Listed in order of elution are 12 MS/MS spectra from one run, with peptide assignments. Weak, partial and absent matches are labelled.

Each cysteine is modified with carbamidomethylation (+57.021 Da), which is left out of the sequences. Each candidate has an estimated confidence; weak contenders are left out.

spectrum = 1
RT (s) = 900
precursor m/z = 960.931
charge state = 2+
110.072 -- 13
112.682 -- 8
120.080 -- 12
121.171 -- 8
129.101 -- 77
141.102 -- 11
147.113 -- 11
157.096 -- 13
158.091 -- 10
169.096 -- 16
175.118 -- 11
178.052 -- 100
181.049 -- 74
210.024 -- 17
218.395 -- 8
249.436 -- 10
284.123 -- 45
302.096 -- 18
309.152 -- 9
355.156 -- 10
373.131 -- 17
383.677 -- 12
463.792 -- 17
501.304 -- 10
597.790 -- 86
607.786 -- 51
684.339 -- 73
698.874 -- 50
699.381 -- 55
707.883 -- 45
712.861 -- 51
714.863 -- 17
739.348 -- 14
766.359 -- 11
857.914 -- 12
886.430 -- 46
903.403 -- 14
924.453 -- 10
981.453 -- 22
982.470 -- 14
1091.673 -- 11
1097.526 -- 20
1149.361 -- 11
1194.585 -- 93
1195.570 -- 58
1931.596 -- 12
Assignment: ADDAAPADPPNPEQSAAQR
Certainty: strong
Modifications: none
Formula: C78H121N25O32
Bond coverage: 7 of 18
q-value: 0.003
Protein's organism: Streptomyces coelicolor
Assignments: y11 1194.585, y11(2+) 597.790, y8 886.430, internal PAD 284.123, y10 1097.526, b3 302.096, b4 373.131, y9-H2O 982.470, y14(2+) 739.348, y15-NH3(2+) 766.359, y1 175.118, y1-NH3 158.091, internal PEQ 355.156, internal PPN 309.152

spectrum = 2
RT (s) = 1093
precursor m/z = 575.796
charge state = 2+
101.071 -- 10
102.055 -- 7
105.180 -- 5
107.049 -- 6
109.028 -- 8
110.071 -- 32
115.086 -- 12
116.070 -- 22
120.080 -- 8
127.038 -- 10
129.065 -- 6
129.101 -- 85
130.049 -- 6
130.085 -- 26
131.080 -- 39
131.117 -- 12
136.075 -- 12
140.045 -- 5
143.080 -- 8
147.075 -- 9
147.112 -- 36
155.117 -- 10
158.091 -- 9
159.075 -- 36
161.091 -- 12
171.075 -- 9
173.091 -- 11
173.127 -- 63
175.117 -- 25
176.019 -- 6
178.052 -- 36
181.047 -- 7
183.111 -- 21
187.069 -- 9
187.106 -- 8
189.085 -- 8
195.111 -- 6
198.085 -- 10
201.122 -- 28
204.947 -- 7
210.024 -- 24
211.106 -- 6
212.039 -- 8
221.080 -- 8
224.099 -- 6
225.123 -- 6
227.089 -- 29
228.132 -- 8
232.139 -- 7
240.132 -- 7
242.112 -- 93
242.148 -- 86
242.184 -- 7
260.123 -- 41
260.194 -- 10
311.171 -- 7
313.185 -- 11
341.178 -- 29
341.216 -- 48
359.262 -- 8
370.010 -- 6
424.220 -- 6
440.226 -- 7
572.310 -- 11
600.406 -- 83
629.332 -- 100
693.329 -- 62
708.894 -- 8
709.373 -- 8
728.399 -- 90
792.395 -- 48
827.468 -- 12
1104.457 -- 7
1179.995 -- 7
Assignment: SATVVGGM[+15.9949]SIGR
Certainty: strong
Modifications: oxidation on M8
Formula: C46H83N15O17S
Bond coverage: 6 of 11
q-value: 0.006
Protein's organism: Streptomyces coelicolor
Assignments: y7-CH4SO 629.332, b3-H2O 242.112, y8-CH4SO 728.399, y7 693.329, y8 792.395, b3 260.123, a2 131.080, b2 159.075, b4-H2O 341.178, y1 175.117, y9-CH4SO 827.468, internal VVGG 313.185, y6-CH4SO 572.310, y1-NH3 158.091, y2 232.139

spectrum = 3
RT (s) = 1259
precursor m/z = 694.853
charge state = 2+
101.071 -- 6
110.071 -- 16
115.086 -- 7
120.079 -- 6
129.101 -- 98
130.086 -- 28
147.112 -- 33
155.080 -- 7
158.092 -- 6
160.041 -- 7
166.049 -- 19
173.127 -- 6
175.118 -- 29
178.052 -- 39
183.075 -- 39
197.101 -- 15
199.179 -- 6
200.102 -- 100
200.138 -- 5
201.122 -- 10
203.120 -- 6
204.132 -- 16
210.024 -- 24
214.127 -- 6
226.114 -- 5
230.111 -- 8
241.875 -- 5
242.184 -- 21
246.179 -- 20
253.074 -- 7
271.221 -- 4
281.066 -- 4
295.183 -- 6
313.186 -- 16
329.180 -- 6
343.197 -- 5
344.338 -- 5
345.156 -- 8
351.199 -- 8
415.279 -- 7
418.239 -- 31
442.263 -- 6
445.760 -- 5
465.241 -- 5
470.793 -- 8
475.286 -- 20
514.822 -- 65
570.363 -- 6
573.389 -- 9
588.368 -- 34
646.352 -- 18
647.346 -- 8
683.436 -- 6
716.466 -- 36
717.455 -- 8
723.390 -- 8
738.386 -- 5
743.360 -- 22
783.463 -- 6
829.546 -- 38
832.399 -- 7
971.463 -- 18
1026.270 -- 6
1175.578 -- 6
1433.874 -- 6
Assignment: GRLTEADIDATAR
Certainty: weak
Assignments: y4 418.239, y1 175.118, b7 743.360, b9 971.463, y6 646.352, b2-NH3 197.101, y8 832.399, y11 1175.578, y1-NH3 158.092, b2 214.127

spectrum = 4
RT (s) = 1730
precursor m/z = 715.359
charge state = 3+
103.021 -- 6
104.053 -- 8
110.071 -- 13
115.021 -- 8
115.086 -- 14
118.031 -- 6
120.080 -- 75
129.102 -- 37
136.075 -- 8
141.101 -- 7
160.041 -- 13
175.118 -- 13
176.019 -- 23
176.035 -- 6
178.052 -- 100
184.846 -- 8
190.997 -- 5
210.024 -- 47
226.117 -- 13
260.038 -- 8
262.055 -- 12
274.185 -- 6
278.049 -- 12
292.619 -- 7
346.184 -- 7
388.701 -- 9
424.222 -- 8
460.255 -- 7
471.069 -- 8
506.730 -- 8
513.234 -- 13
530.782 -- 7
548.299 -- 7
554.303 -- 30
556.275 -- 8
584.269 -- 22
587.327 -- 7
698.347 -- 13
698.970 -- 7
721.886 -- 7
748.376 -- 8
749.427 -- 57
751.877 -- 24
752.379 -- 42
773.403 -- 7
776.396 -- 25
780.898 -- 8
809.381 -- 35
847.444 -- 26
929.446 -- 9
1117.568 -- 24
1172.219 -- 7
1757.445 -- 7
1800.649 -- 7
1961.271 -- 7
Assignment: unassigned

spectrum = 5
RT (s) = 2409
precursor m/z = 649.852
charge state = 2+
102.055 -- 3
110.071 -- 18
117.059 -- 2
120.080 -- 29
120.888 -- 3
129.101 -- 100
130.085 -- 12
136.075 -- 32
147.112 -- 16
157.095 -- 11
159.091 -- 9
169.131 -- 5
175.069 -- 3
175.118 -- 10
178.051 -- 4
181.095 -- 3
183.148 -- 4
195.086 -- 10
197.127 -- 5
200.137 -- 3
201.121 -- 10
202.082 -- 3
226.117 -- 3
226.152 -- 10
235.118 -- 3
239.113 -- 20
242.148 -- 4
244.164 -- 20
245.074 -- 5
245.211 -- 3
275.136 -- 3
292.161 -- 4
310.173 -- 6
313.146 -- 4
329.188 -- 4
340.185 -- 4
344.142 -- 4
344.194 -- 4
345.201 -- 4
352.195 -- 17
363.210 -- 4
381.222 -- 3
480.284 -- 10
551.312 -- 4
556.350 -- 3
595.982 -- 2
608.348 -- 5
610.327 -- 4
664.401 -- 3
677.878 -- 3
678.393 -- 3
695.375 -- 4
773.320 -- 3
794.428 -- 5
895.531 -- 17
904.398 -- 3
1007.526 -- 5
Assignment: YKDEVIAGLYK
Certainty: strong
Modifications: none
Formula: C61H95N13O18
Bond coverage: 6 of 10
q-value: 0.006
Protein's organism: Streptomyces coelicolor
Assignments: y1-H2O 129.101, imm Y 136.075, y1 147.112, y1-NH3 130.085, y4 480.284, y2 310.173, y9 1007.526, y5 551.312, b2 292.161, b2-NH3 275.136, y6 664.401, imm E 102.055

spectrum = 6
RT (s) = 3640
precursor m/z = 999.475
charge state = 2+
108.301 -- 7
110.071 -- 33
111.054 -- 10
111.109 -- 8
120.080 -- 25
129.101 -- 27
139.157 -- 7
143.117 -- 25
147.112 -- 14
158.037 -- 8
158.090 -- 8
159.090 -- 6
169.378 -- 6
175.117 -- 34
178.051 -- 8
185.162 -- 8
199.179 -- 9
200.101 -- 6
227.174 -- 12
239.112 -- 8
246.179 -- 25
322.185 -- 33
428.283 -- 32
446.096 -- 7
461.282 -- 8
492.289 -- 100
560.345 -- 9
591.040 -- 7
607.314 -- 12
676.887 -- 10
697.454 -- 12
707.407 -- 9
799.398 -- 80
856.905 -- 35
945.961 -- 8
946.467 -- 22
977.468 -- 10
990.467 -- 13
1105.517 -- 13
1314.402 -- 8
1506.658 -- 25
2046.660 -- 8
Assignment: AVDDAGFTVTREEDGLFR
Certainty: strong
Modifications: none
Formula: C86H132N24O31
Bond coverage: 6 of 17
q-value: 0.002
Protein's organism: Streptomyces coelicolor
Assignments: y4 492.289, y14(2+) 799.398, y15(2+) 856.905, y1 175.117, y2 322.185, a2 143.117, b14 1506.658, imm F 120.080, precursor-H2O(2+) 990.467, y9-NH3 1105.517, y5 607.314, y1-NH3 158.090

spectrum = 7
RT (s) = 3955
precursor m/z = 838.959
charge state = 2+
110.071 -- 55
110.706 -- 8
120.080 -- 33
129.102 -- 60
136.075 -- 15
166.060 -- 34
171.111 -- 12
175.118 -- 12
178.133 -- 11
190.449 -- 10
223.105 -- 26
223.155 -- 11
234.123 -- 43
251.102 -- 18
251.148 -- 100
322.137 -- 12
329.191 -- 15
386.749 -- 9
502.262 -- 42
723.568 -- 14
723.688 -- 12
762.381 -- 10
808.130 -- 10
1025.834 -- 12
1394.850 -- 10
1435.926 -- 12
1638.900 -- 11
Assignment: none found

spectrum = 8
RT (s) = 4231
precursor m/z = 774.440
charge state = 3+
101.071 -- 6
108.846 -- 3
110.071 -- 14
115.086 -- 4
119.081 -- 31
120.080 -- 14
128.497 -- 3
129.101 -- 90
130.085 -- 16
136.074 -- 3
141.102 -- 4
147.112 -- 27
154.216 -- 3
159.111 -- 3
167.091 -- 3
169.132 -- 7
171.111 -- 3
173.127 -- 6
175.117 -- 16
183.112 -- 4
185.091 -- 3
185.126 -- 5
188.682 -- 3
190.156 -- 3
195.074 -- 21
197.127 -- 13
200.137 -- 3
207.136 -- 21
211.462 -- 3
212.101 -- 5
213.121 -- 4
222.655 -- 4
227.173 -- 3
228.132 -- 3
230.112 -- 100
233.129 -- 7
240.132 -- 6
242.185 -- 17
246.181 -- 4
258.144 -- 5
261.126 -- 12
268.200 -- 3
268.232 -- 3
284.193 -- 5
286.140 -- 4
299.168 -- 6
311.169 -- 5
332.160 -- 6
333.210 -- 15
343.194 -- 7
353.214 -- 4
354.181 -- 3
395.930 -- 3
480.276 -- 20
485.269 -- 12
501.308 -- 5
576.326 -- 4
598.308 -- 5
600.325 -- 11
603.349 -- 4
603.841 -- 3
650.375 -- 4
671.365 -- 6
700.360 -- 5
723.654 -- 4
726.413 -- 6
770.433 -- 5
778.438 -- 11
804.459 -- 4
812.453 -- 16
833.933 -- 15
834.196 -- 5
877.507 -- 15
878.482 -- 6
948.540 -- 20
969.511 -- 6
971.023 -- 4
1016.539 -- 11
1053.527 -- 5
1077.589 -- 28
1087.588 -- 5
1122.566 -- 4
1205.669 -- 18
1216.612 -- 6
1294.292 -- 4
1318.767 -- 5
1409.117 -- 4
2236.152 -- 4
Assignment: KHIVRRMLAEAGFPVDNLVR
Certainty: strong
Modifications: none
Formula: C103H173N33O26S
Bond coverage: 6 of 19
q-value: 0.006
Protein's organism: Streptomyces coelicolor
Assignments: y7 812.453, y1 175.117, imm F 120.080, imm H 110.071, y9 1016.539, y11 1216.612, y4 501.308, y10 1087.588
Probable second peptide in the scan: TQIKEAVQAVFSVK (2+, m/z 774.44): y1 147.112, b2 230.112, y2 246.181, y3 333.210, b3 343.194, y4 480.276, b5 600.325, y6 650.375, b6 671.365, b7 770.433, y7 778.438, y8 877.507, y9 948.540, y11 1205.669

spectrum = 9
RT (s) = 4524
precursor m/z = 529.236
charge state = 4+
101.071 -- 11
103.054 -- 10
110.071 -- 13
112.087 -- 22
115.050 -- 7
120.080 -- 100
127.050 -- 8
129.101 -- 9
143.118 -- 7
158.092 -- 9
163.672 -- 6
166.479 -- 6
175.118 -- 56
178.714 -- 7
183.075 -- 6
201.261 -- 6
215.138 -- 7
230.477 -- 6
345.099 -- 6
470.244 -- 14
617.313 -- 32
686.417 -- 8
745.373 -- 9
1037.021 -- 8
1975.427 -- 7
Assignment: no peptide assigned

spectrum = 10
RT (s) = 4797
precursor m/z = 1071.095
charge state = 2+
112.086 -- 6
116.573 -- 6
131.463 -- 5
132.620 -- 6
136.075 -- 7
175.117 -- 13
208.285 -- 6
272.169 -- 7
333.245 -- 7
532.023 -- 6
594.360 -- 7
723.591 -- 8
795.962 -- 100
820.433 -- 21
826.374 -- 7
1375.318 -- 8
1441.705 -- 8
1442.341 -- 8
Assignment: no reliable match

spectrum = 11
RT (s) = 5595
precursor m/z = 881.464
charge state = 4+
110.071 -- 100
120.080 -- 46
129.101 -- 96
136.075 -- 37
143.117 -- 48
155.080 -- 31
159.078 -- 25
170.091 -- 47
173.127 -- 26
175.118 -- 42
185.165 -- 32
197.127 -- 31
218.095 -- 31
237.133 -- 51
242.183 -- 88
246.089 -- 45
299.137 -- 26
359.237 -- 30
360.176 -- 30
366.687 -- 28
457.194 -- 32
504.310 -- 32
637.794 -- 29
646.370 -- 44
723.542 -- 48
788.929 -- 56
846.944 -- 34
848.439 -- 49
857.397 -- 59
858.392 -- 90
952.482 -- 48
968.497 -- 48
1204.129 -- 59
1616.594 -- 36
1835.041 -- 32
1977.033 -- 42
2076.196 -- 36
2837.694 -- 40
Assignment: no reliable match

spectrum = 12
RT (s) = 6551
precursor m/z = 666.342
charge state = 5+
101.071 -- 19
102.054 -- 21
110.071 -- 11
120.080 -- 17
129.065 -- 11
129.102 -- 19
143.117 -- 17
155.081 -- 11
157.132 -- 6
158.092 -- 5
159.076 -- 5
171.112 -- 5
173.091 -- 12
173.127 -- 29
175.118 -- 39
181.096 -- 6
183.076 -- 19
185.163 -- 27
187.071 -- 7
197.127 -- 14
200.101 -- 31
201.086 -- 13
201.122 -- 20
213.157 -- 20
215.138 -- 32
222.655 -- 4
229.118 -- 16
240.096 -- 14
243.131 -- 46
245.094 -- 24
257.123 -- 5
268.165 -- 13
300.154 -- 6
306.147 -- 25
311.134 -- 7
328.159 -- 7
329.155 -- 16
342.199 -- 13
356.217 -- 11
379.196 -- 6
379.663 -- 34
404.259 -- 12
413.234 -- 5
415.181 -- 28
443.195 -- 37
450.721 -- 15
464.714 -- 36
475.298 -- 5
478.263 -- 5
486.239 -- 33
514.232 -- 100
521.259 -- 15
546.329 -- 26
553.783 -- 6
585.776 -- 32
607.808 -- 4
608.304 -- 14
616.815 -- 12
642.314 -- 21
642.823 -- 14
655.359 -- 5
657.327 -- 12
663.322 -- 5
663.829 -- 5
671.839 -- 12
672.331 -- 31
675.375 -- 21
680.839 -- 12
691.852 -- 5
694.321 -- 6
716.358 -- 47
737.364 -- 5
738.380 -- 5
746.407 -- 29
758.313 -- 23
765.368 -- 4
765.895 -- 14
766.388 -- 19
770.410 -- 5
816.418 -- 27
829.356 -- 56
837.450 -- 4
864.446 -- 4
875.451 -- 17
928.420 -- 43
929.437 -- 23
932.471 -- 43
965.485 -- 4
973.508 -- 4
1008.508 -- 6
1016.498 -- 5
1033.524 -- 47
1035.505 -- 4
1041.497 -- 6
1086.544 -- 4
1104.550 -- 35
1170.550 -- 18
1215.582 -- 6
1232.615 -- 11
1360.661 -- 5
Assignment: no reliable match

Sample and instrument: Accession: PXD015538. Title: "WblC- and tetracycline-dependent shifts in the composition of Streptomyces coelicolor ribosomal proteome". The sample material stems from Streptomyces coelicolor A3(2). YEME cultures treated with 0.25 µg/ml tetracycline for 2 h; 70S ribosomes purified by sucrose gradient, urea denatured, reduced, alkylated, trypsin digested, C18 cleaned; nanoLC C18 100 min gradient, Q Exactive HCD, label-free quantification in MaxQuant. Recorded for this sample: strain: A3(2); material: 70S ribosome fraction; genotype: wild type; treatment: untreated. The proteins were cleaved with trypsin. Instrument and fragmentation method: Q Exactive, HCD.